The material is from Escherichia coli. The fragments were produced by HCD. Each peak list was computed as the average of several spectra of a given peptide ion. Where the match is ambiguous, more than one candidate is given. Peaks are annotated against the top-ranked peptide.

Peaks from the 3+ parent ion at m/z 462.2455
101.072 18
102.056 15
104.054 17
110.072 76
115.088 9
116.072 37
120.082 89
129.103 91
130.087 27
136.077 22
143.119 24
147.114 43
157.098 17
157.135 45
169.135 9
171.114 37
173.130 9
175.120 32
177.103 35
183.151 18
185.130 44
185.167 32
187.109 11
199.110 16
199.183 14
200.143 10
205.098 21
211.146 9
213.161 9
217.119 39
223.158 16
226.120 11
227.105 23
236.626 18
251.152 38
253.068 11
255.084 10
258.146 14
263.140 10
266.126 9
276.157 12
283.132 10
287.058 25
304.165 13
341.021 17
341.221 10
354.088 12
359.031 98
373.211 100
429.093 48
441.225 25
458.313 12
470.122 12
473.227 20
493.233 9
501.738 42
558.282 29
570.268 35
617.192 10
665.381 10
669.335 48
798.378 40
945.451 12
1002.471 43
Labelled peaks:
imm(E)	102.056
imm(H)	110.072
imm(F)	120.082
a2	143.119
b2	171.114
y1	175.120
y2	304.165
y3	441.225
y7^2+	473.227
y8^2+	501.738
y9^2+	558.282
y4	570.268
y5	669.335
y6	798.378
y7	945.451
y8	1002.471
Suggested sequence: LGVLGFEVD[+14.0157]HER
Confidence in the match: very high, 99%
Chemical formula: C62H97N17O19 | Theoretical neutral mass: 1383.7147 Da | Backbone bonds with an ion: 10 of 11 | Protein: Acetate kinase (ackA, P0A6A3) | Protein positions: 349-360 | Species: Escherichia coli | Order taken from the database: L1-G2